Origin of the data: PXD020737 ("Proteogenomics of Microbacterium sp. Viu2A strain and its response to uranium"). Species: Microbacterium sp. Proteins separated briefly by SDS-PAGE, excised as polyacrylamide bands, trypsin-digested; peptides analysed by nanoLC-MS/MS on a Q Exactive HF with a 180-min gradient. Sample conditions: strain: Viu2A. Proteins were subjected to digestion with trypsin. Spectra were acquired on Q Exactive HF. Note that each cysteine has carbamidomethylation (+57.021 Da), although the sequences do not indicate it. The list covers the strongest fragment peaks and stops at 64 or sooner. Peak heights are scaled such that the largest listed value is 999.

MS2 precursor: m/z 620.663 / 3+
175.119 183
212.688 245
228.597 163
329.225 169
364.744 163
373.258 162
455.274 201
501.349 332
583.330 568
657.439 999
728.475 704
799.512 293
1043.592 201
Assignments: 175.119 -> y1 +R | 373.258 -> y3 +VV | 501.349 -> y4 +K | 657.439 -> y6 +GV | 329.225 -> y6++ | 728.475 -> y7 +A | 364.744 -> y7++ | 799.512 -> y8 +A | 1043.592 -> y10 +ED | 455.274 -> b4 | 583.330 -> b5 +Q
Sequences that fit:
#1 RGQIQSM[+15.9949]EDAAGVKVVR (0.99)
Mods: oxidation on M7 | Calculated mass: 1858.9683 Da | Intensity explained: 91% | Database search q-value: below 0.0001 | Precursor neutral mass: 1858.967 Da | Residues whose order the peaks leave open: R1-I4, S6-M7, E8-D9, G12-V13